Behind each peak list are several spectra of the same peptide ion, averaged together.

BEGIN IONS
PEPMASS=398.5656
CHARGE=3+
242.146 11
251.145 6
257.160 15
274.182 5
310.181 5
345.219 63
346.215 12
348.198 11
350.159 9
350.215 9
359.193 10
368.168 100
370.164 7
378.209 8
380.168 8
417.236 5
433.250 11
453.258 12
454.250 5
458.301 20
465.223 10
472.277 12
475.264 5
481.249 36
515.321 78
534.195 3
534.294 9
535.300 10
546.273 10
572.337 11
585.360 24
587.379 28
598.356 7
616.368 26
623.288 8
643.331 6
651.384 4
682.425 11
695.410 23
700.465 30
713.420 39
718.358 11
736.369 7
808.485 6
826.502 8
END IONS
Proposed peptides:
  MVHIPTGIAVR (near certain)
Modifications: none | Chemical formula: C53H92N16O13S | Theoretical neutral mass: 1192.6750 Da | Intensity explained: 67% | Residues the ladder does not order: M1-H3, V10-R11
Ions assigned: 242.146 = int. GIA; 251.145 = int. HI; 257.160 = y2-NH3; 274.182 = y2; 345.219 = y3; 348.198 = int. HIP; 350.159 = b3-H2O; 350.215 = int. VHI; 368.168 = b3; 453.258 = a4; 458.301 = y4; 481.249 = b4; 515.321 = y5; 598.356 = y6-H2O; 616.368 = y6; 695.410 = y7-H2O; 713.420 = y7; 718.358 = b7-H2O; 736.369 = b7; 808.485 = y8-H2O; 826.502 = y8

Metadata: The material is from Zea mays. Ions fragmented via CID.